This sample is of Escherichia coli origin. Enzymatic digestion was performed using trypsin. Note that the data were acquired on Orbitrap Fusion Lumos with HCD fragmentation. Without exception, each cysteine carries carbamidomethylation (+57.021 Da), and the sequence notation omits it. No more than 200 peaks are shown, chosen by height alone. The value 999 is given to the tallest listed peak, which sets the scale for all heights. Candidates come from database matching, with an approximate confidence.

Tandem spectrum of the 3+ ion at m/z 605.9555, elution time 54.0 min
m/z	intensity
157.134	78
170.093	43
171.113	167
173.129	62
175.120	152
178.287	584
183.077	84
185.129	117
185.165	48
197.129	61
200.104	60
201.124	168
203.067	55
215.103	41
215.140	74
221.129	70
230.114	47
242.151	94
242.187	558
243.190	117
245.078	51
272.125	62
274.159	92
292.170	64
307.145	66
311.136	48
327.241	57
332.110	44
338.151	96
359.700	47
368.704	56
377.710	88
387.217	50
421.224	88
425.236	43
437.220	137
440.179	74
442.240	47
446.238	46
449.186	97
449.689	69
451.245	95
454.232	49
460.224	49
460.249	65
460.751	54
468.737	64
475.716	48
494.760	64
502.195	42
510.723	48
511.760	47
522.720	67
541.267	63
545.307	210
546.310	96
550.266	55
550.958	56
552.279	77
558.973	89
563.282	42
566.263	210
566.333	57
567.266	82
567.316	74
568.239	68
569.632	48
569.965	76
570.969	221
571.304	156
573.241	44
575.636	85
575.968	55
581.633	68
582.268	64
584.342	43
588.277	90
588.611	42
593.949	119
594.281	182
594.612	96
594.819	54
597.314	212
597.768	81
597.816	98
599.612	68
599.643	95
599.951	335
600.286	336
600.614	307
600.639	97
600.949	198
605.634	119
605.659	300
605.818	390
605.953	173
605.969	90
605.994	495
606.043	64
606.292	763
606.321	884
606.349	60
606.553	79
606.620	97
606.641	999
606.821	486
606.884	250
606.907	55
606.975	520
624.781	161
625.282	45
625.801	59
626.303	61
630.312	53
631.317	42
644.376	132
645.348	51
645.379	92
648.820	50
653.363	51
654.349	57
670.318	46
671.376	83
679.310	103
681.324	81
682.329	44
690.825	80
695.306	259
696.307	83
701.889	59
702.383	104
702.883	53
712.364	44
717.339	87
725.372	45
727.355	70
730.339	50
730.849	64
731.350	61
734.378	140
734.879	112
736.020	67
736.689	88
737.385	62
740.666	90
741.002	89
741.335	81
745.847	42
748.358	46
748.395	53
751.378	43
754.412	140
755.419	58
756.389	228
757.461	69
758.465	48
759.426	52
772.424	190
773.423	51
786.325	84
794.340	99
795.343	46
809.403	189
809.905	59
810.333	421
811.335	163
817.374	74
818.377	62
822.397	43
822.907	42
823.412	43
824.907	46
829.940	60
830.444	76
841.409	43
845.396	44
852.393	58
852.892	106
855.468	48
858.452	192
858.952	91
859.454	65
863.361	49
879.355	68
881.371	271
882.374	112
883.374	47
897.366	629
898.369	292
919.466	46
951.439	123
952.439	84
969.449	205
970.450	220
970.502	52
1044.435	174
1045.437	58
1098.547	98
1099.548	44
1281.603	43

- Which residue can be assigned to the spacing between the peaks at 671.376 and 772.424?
  The separation is 101.048, consistent with threonine (T) at residue mass 101.048.

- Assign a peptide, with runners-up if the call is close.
  QKVDLSTFSDEEVM(+31.99)R, high

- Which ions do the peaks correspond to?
  897.366: y7; 810.333: y6; 600.286: precursor-H2O^3 isotope; 599.951: precursor-H2O^3; 898.369: y7 isotope; 695.306: y5; 566.263: y4; 772.424: b7; 1044.435: y8; 605.953: precursor^3; 811.335: y6 isotope; 175.120: y1; 754.412: b7-H2O; 437.220: y3; 449.186: y7^2; 338.151: y2; 451.245: b8-H2O^2; 377.710: b7-H2O^2; 696.307: y5 isotope; 671.376: b6; 567.266: y4 isotope; 681.324: b12-H2O^2; 552.279: b10-H2O^2; 567.316: b5-NH3; 440.179: y7-H2O^2; 449.689: y7^2 isotope; 879.355: y7-H2O; 522.720: y8^2; 460.249: b8^2; 494.760: b9-H2O^2; 730.849: b13-H2O^2; 731.350: b13-H2O^2 isotope; 626.303: b11^2 isotope; 625.801: b11^2; 755.419: b7-H2O isotope; 1045.437: y8 isotope; 566.333: b5-H2O; 654.349: b6-NH3; 460.751: b8^2 isotope; 773.423: b7 isotope; 653.363: b6-H2O; 454.232: b4-NH3; 573.241: y9^2; 332.110: internal SDE; 584.342: b5

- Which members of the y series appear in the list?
  y1, y2, y3, y4, y5, y6, y7, y8 and y9.

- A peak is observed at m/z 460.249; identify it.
  Identity of m/z 460.249: b8^2 - the first 8 residues (QKVDLSTF), charge 2+.

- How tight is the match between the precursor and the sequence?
  The theoretical m/z is 605.9525, which gives an error of +5.0 ppm.